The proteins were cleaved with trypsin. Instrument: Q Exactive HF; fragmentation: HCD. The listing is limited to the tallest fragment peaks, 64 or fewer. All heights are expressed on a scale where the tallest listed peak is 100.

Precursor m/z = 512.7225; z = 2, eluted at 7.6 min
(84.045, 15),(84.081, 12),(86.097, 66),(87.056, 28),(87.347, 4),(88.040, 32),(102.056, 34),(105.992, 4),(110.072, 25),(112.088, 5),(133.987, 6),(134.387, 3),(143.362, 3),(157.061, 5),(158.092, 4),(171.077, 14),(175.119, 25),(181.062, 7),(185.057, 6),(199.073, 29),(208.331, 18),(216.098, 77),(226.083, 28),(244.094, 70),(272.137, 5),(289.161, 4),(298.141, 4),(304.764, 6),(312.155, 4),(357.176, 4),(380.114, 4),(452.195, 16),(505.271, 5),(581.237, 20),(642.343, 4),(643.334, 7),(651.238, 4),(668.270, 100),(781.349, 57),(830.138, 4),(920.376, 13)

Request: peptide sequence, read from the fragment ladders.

The 2+ precursor ion, m/z 512.7225, has neutral mass 1023.430 Da.

From the C-terminus, the y series, with water plus one proton (19.018) as its origin:
y1 175.119: +156.101 = R
y2 289.161: +114.042 = N
y3 452.195: +163.034 = M(+31.99)
y4 581.237: +129.042 = E
y5 668.270: +87.033 = S
y6 781.349: +113.079 = L/I
Between the last y ion and the whole peptide (MH+): 243.09 = a gap that may be D + Q, or E + N, or G + W (this step gives no order)

b series (read from the N-terminus; start 1.007, a proton):
b2 244.094: +243.087 = a gap that may be D + Q, or E + N, or G + W (this step gives no order)
b3 357.176: +113.082 = L/I

Together the steps give [243.087]LSEM[Dioxidation]NR, with each open stretch written as its mass. Any L could be I.

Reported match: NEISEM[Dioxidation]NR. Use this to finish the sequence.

NE weighs 243.086, for the gap of 243.087.
Whole peptide: calculated 1023.429 Da, measured 1023.430.

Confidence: fairly confident, 90%
Fragment assignments:
ion	m/z
immonium E-H2O	84.05
immonium L/I	86.10
a1	87.06
immonium E	102.06
immonium R-NH3	112.09
y1-NH3	158.09
y1	175.12
a2	216.10
b2-H2O	226.08
b2	244.09
y2-NH3	272.14
y2	289.16
b3	357.18
int(SEM[Dioxidation])	380.11
y3	452.20
y4	581.24
y5-NH3	651.24
y5	668.27
y6	781.35